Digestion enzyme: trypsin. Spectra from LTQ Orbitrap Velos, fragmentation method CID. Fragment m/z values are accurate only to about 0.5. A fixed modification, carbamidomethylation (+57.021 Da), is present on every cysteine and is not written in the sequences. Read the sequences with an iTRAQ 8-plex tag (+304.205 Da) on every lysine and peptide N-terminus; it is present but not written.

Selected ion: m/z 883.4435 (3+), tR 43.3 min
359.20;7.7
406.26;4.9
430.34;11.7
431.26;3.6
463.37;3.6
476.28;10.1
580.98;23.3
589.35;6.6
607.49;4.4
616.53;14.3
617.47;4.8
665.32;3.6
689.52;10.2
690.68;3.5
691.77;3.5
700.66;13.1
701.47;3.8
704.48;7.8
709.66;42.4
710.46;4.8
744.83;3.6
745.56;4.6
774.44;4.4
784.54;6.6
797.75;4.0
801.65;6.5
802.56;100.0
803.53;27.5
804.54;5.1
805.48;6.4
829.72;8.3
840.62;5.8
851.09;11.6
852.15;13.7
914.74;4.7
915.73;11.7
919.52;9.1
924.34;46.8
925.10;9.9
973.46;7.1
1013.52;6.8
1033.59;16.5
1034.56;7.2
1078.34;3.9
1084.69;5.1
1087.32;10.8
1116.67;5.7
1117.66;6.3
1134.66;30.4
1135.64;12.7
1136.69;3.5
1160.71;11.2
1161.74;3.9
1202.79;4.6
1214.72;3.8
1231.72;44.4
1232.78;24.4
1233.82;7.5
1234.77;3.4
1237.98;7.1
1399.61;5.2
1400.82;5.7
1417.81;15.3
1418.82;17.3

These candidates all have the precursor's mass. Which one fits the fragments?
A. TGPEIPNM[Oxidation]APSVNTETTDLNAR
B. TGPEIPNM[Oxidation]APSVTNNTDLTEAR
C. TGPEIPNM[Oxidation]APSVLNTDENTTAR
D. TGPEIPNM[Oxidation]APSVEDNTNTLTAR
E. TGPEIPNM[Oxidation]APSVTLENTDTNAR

Result: B, TGPEIPNM[Oxidation]APSVTNNTDLTEAR.

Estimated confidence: high
Matched peaks:
- b1, 406.26
- b2, 463.37
- y4, 476.28
- b8++, 580.98
- y5, 589.35
- b9++, 616.53
- b4, 689.52
- b4 isotope, 690.68
- y13-H2O++, 700.66
- y6, 704.48
- y13++, 709.66
- b5-H2O, 784.54
- b5, 802.56
- b5 isotope, 803.53
- y7, 805.48
- y8, 919.52
- y17++, 924.34
- b7, 1013.52
- y9, 1033.59
- y9 isotope, 1034.56
- b18++, 1087.32
- y10-H2O, 1116.67
- y10-NH3, 1117.66
- y10, 1134.66
- y10 isotope, 1135.64
- b8, 1160.71
- b8 isotope, 1161.74
- b9-NH3, 1214.72
- b9, 1231.72
- b9 isotope, 1232.78
- y13, 1417.81